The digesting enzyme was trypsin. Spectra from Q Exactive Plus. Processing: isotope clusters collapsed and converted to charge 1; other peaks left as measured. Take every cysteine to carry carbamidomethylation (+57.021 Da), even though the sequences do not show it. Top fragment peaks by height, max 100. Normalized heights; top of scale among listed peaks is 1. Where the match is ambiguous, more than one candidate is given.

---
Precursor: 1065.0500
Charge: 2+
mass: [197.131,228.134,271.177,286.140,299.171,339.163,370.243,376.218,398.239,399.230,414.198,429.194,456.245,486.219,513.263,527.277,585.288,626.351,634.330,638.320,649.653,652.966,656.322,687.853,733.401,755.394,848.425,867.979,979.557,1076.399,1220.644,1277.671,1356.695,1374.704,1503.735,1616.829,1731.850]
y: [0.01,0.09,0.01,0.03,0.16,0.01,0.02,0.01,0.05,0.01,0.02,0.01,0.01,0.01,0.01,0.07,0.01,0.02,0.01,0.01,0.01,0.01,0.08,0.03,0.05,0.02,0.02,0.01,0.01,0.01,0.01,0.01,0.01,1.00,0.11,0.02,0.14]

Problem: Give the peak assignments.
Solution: 634.330 is y6+, 733.401 is y7+, 848.425 is y8+, 1220.644 is y12+, 1374.704 is y14+, 687.853 is y14++, 1503.735 is y15+, 1616.829 is y16+, 1731.850 is y17+, 228.134 is b3+, 299.171 is b4+, 398.239 is b5+, 513.263 is b6+, 626.351 is b7+, 755.394 is b8+, 1356.695 is y14-H2O+, 271.177 is a4+, 370.243 is a5+, 286.140 is int(AVD), 414.198 is int(PGTSA)

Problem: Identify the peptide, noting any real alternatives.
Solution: GAVAVDLEPGTSALDVASAMVR
Match confidence: 0.99
Could also be: none